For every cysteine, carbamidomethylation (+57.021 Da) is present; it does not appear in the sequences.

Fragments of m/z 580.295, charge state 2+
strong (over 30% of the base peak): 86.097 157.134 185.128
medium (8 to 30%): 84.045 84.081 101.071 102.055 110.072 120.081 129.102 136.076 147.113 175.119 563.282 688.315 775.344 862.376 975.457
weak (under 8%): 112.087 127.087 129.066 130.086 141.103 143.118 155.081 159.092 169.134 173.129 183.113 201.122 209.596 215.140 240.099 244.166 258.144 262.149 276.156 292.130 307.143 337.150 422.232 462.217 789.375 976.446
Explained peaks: imm E-18 (84.045) | imm K-17 (84.081) | imm L/I (86.097) | imm E (102.055) | y1-18 (129.102) | y1-17 (130.086) | y1 (147.113) | a2 (157.134) | internal LS-28 (173.129) | internal LS-18 (183.113) | b2 (185.128) | internal LS (201.122) | y2-18 (258.144) | y2 (276.156) | y4 (462.217) | y6 (688.315) | y7 (775.344) | y8 (862.376) | y9 (975.457)
Match: ALLSSPEGEEK
Match probability: 0.99
Modified residues: none
Explained intensity: 72%
Bond coverage: 7 of 10
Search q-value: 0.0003
Species: Homo sapiens
Order not shown by the fragments: A1-L2, P6-E7, G8-E9

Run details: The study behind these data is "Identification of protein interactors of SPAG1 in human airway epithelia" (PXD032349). Material from Homo sapiens was analysed. Protein digestion was performed with trypsin. Acquired on Q Exactive HF with HCD.